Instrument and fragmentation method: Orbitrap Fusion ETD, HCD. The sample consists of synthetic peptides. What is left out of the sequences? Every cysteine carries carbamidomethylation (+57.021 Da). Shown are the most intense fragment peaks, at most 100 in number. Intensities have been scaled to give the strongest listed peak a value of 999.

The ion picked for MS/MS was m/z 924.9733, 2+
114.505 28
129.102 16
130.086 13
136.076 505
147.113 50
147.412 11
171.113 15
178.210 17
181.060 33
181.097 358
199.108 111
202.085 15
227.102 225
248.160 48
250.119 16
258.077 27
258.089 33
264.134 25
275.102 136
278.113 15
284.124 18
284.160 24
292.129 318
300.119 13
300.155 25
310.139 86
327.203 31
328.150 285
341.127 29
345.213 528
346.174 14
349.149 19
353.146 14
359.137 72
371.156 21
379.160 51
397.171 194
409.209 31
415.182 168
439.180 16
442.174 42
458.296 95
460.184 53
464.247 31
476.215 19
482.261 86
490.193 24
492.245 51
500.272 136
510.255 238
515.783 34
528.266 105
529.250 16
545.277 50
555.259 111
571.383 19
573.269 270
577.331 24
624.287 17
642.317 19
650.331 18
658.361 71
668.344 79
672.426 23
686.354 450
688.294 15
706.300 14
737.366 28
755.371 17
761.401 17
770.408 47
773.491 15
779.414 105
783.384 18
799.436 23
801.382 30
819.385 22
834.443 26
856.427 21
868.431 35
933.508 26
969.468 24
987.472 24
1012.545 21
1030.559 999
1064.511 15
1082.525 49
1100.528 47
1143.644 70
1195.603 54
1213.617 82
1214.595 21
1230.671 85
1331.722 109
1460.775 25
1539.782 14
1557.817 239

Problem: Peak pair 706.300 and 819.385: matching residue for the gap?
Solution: The match is leucine or isoleucine (L/I): gap 113.085, residue mass 113.084.

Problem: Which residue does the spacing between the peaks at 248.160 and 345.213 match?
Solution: Observed difference: 97.053. Matching residue: proline (P). Residue mass: 97.053.

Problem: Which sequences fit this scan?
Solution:
- YQPETSIPCTTLIPTK [99%]

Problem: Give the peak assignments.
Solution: 129.102 y1-H2O | 130.086 y1-NH3 | 136.076 immonium Y | 147.113 y1 | 171.113 int. PT-CO | 181.097 int. PT-H2O | 199.108 int. PT | 227.102 int. PE | 248.160 y2 | 258.089 int. PC | 264.134 a2 | 275.102 b2-NH3 | 292.129 b2 | 310.139 int. PET-H2O | 327.203 y3-H2O | 328.150 int. PET | 341.127 int. PCT-H2O | 345.213 y3 | 359.137 int. PCT | 415.182 int. PETS | 458.296 y4 | 460.184 int. PCTT | 476.215 int. CTTL | 515.783 y9 2+ | 528.266 int. PETSI | 571.383 y5 | 573.269 int. PCTTL | 672.426 y6 | 686.354 int. PCTTLI | 688.294 b6-H2O | 706.300 b6 | 770.408 y14-H2O 2+ | 779.414 y14 2+ | 801.382 b7-H2O | 819.385 b7 | 834.443 y15-H2O 2+ | 933.508 y8 | 1012.545 y9-H2O | 1030.559 y9 | 1143.644 y10 | 1230.671 y11 | 1331.722 y12 | 1460.775 y13 | 1557.817 y14

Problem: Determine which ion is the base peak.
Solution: At m/z 1030.559: y9, corresponding to the last 9 residues (PCTTLIPTK), charge 1+.

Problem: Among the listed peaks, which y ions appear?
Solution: y1, y2, y3, y4, y5, y6, y8, y9, y10, y11, y12, y13 and y14.

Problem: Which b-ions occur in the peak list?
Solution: b2, b6 and b7.